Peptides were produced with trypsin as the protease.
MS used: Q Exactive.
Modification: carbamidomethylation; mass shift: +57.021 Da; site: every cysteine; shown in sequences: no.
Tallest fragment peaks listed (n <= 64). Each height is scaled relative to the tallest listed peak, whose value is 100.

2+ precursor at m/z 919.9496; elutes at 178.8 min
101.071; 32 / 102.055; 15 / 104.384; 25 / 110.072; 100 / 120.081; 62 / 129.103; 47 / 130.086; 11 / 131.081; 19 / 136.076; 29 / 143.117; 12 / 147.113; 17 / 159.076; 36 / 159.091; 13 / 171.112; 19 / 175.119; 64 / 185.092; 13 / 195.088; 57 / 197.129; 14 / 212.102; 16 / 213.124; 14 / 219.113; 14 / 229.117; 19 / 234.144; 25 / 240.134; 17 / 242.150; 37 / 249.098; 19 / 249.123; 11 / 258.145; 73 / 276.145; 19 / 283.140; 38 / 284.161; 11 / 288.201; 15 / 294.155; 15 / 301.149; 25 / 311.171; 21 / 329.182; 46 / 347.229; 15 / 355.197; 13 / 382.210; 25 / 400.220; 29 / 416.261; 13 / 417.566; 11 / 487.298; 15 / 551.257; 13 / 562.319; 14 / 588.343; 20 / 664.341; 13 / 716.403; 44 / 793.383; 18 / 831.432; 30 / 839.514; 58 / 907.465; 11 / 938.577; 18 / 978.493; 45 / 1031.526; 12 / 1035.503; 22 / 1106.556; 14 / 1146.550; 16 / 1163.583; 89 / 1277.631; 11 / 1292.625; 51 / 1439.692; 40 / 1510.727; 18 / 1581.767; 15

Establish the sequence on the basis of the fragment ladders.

The uncharged mass of the precursor at m/z 919.9496 (2+) is 1837.885 Da.

In the y series, reading runs from the C-terminus and begins at water plus a proton (19.018):
y1 175.119: +156.101 = R
y2 288.201: +113.082 = L/I
y3 416.261: +128.060 = Q
y4 487.298: +71.037 = A
y5 588.343: +101.045 = T
y6 716.403: +128.060 = Q
y7 831.432: +115.029 = D
y8 978.493: +147.061 = F
y9 1106.556: +128.063 = Q
y10 1163.583: +57.027 = G
y11 1292.625: +129.042 = E
y12 1439.692: +147.067 = F
y13 1510.727: +71.035 = A
y14 1581.767: +71.040 = A
From the end of the y ladder to the whole peptide (MH+): 257.12 = possibly A + W, or E + K (order not shown)

From a start of one proton (1.007), the b ions read from the N-terminal end:
b2 159.076: +158.069 = possibly A + S, or G + T (order not shown)
b3 258.145: +99.069 = V
b4 329.182: +71.037 = A
b5 400.220: +71.038 = A

What the steps support is <gap 158.069>VAAFEGQFDQTAQLR; they leave the rest open. L is written for L/I.

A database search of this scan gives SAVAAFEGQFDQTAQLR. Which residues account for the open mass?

Gap 158.069 -> SA (158.069)
The peptide's calculated mass is 1837.896 Da.

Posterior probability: 90%
Interpreted peaks:
mz,ion
101.071,imm(Q)
102.055,imm(E)
120.081,imm(F)
131.081,a2+
143.117,AV-CO internal
159.076,b2+
171.112,AV internal
175.119,y1+
219.113,AF internal
240.134,b3-H2O+
242.150,QL internal
258.145,b3+
283.140,QTA-H2O internal
288.201,y2+
301.149,QTA internal
311.171,b4-H2O+
329.182,b4+
382.210,b5-H2O+
400.220,b5+
416.261,y3+
487.298,y4+
588.343,y5+
716.403,y6+
831.432,y7+
978.493,y8+
1106.556,y9+
1146.550,y10-NH3+
1163.583,y10+
1292.625,y11+
1439.692,y12+
1510.727,y13+
1581.767,y14+